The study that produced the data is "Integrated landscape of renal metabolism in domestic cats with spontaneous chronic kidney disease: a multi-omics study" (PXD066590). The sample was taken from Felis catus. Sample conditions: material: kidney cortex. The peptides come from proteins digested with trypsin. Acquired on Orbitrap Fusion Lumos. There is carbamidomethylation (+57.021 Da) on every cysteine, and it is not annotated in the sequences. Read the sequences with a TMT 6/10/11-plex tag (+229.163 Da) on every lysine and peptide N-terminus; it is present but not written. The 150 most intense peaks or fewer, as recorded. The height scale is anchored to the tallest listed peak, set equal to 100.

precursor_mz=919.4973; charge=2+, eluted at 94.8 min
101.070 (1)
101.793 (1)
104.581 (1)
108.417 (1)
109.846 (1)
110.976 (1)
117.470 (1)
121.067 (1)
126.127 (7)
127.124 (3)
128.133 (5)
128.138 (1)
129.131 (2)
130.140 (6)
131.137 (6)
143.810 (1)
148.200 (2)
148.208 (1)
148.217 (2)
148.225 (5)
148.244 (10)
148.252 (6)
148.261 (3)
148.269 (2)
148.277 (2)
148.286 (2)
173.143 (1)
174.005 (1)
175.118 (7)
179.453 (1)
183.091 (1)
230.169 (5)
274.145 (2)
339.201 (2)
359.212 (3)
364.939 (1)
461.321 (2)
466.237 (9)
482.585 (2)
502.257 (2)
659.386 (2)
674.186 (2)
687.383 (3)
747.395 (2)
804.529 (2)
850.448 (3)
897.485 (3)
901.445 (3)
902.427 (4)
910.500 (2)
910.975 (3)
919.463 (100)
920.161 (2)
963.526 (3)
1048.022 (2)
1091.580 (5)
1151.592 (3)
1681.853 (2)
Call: ENTIYLQIQTTER - very strong, 99%
Bonds covered: 6 of 12
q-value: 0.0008
Protein: Major facilitator superfamily (MFS) profile domain-containing protein (SLC22A1, A0ABI7ZIQ9)
Order taken from the database: N2-I4, I8-E12
Identified fragments:
- 175.12: y1+
- 747.40: y6+
- 1151.59: y9+
- 359.21: b1+
- 687.38: b4+
- 850.45: b5+
- 963.53: b6+
- 1091.58: b7+
- 659.39: a4+
- 910.50: precursor-H2O++
- 910.98: precursor-NH3++
- 101.07: imm. Q
- 230.17: cleaved tag
- 126.13: reporter ion
- 127.12: reporter ion
- 128.13: reporter ion
- 128.14: reporter ion
- 129.13: reporter ion
- 130.14: reporter ion
- 131.14: reporter ion